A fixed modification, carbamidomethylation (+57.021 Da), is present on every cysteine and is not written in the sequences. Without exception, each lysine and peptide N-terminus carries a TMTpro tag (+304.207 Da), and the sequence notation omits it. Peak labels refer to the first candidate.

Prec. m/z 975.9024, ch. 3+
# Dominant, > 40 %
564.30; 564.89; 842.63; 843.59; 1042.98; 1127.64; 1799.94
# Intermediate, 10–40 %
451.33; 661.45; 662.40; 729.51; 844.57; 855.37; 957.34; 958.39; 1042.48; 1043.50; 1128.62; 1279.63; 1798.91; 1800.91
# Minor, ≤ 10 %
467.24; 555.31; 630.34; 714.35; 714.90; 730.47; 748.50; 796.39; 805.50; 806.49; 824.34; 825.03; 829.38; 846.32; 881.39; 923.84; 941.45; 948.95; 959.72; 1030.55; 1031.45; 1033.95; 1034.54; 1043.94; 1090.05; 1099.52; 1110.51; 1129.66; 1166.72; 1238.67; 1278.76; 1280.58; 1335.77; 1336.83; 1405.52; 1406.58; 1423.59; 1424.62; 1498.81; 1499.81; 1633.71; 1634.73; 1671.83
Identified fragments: 451.33 (y1+) | 564.30 (y2+) | 661.45 (y3+) | 748.50 (y4+) | 805.50 (y5+) | 467.24 (y6++) | 1030.55 (y7+) | 1127.64 (y8+) | 714.35 (y11++) | 796.39 (y12++) | 824.34 (y13++) | 1042.98 (y17++) | 630.34 (b3+) | 729.51 (b4+) | 842.63 (b5+) | 1278.76 (b9+) | 1335.77 (b10+) | 1498.81 (b11+) | 1798.91 (b14+) | 662.40 (y3+ iso1) | 806.49 (y5+ iso1) | 843.59 (b5+ iso1) | 1031.45 (y7+ iso1) | 1128.62 (y8+ iso1) | 1336.83 (b10+ iso1)
Possible identities: {"VLIVIPPELGYGDQPPQGSPIK": 0.99}
Mods: only the fixed ones | Monoisotopic mass: 2924.6872 Da | Matched intensity: 57% | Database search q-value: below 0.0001 | Precursor neutral mass: 2924.685 Da | Stretches of unproven order: V1-I3, P6-L9, G12-Q14

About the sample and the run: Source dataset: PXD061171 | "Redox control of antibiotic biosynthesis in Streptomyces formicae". The sample derives from Streptomyces formicae. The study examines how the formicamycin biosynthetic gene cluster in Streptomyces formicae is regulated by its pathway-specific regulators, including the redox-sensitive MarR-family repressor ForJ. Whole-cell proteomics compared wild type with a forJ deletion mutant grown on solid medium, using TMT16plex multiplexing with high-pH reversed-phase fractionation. Recorded for this sample: material: whole-cell biomass; medium: SFM agar; time: 5 days growth. Cleavage enzyme: trypsin. Instrument = Orbitrap Eclipse; fragmentation = CID. Fragment tolerance: 0.5 m/z.